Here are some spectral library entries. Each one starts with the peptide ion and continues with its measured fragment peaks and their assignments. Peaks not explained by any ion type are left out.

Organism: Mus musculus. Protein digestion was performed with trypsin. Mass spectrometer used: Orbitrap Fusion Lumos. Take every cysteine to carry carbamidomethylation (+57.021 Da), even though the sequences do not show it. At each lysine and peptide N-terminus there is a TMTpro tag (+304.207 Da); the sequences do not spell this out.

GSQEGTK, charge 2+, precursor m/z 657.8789
305.214	100 [cleaved tag]
334.240	9 [a1]
362.235	71 [b1]
421.272	25 [a2]
449.267	45 [b2]
451.319	99 [y1]
549.331	35 [a3]
552.367	31 [y2]
559.316	13 [b3-H2O]
577.326	70 [b3]
591.379	7 [y3-H2O]
609.388	92 [y3]
648.872	6 [precursor-H2O²⁺]
678.373	47 [a4]
706.368	77 [b4]
720.421	12 [y4-H2O]
738.431	34 [y4]
763.389	32 [b5]
836.442	25 [a6]
849.462	10 [y5-NH3]
864.437	42 [b6]
866.490	14 [y5]
953.521	18 [y6]
Probability: 0.99

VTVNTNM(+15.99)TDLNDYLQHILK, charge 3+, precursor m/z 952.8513
110.071	30 [immonium H]
136.075	20 [immonium Y]
198.086	4 [NT-H2O internal]
201.123	5 [TV internal]
216.097	8 [NT internal]
223.155	18 [HI-CO internal]
230.076	4 [ND internal]
251.150	10 [HI internal]
266.124	5 [QH internal]
305.214	30 [cleaved tag]
343.161	8 [DLN internal]
376.287	22 [a1]
379.208	11 [LQH internal]
393.139	8 [NDY internal]
404.282	56 [b1]
451.319	77 [y1]
458.186	6 [DLND internal]
487.319	6 [b2-H2O]
505.329	50 [b2]
506.223	5 [LNDY internal]
564.403	100 [y2]
576.402	7 [a3]
586.387	10 [b3-H2O]
604.397	46 [b3]
677.486	53 [y3]
718.439	38 [b4]
801.477	5 [b5-H2O]
814.545	48 [y4]
819.486	19 [b5]
905.535	6 [a6]
915.519	4 [b6-H2O]
916.517	4 [b6-H2O+i]
925.579	12 [y5-NH3]
933.528	26 [b6]
942.602	10 [y5]
1016.565	13 [b7-CH4SO]
1055.687	6 [y6]
1062.548	6 [b7-H2O]
1080.565	16 [b7]
1117.613	6 [b8-CH4SO]
1232.639	12 [b9-CH4SO]
1296.636	5 [b9]
Probability: 0.99

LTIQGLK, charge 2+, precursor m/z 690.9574
186.087	12 [QG internal]
187.144	6 [TI-CO internal]
197.128	6 [TI-H2O internal]
215.139	6 [TI internal]
305.214	95 [cleaved tag]
390.303	38 [a1]
418.297	85 [b1]
451.319	100 [y1]
491.351	7 [a2]
501.335	17 [b2-H2O]
519.345	78 [b2]
564.403	22 [y2]
604.435	14 [a3]
614.418	16 [b3-H2O]
621.424	52 [y3]
632.428	30 [b3]
732.456	14 [y4-NH3]
732.497	6 [a4]
749.483	24 [y4]
760.487	33 [b4]
817.509	21 [b5]
862.564	13 [y5]
902.599	11 [a6]
930.590	14 [b6]
963.613	16 [y6]
Probability: 0.99